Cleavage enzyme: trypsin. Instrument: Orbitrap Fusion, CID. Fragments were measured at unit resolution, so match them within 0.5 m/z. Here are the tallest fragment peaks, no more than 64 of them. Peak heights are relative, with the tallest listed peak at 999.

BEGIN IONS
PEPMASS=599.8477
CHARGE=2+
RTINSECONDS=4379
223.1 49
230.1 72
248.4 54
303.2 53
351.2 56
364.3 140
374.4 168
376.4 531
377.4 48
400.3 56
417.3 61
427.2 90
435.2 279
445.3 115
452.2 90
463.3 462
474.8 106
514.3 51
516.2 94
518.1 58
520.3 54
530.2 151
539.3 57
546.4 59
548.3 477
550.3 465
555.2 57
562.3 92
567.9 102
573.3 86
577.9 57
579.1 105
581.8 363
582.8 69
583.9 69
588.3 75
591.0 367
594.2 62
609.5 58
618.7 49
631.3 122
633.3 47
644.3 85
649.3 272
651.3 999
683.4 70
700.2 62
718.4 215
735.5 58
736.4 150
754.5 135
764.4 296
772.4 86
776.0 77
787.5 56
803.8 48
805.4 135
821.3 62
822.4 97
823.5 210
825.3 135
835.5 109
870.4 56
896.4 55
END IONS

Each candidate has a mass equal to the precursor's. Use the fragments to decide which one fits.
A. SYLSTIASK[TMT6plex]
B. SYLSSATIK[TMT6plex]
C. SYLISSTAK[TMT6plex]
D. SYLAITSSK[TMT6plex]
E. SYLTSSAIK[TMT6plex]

Answer: D, SYLAITSSK[TMT6plex]. Per candidate, the matched b and y ions number 8 for A, 7 for B, 7 for C, 13 for D and 5 for E.

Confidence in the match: confident
Assignments:
y1 376.4
y2 463.3
y3 550.3
y4 651.3
y5 764.4
y6 835.5
y7++ 474.8
b3 364.3
b4 435.2
b5 548.3
b6 649.3
b7 736.4
b8 823.5
y2-H2O 445.3
b4-H2O 417.3
b5-H2O 530.2
b6-H2O 631.3
b7-H2O 718.4
b8-H2O 805.4
a2 223.1
a5 520.3
p-H2O++ 591.0
y1 M+1 377.4